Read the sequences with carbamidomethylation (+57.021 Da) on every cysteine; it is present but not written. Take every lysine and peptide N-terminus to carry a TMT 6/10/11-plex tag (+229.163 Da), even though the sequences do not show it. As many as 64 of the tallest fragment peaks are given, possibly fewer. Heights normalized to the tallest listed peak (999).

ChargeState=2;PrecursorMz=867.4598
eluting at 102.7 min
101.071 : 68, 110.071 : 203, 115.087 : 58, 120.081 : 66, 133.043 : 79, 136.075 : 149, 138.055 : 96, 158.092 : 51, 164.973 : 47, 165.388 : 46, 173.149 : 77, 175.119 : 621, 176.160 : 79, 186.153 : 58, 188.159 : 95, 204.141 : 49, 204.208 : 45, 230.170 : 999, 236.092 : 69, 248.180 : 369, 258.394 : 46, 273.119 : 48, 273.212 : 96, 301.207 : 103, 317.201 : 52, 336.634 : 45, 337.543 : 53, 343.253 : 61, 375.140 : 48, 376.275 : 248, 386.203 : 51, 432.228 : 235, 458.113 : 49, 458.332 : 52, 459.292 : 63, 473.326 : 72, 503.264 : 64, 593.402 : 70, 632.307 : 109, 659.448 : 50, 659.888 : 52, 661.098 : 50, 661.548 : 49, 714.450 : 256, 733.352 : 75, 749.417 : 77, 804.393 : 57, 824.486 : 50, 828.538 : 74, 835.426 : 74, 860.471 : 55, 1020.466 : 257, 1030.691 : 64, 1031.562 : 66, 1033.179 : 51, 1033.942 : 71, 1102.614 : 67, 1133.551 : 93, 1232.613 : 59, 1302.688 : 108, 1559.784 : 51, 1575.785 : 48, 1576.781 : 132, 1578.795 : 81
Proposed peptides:
1. SDAETATDLVVLDR (prob. 99%)
Modifications: only the fixed ones
Formula: C70[13C]4H125N18[15N]O28
Backbone bonds with an ion: 10 of 13
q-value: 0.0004
Organism: Mus musculus
Order not fixed by the main ion series: T7-D8, V11-D13
Ions assigned:
y1 175.119
y6 714.450
y10 1102.614
y12 1302.688
b1 317.201
b2 432.228
b3 503.264
b4 632.307
b5 733.352
b6 804.393
b8 1020.466
b9 1133.551
b10 1232.613
b13 1559.784
y1-NH3 158.092
y2-NH3 273.119
y3-NH3 386.203
cleaved tag 230.170

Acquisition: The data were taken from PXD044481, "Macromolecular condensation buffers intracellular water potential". The specimen is from Mus musculus. Recorded for this sample: material: primary lung fibroblasts; tmt channels: control, hypoosmotic, hyperosmotic, low temperature, high temperature (duplicates) mixed in one run. Digested with trypsin. Precursors were fragmented using HCD; instrument: Q Exactive.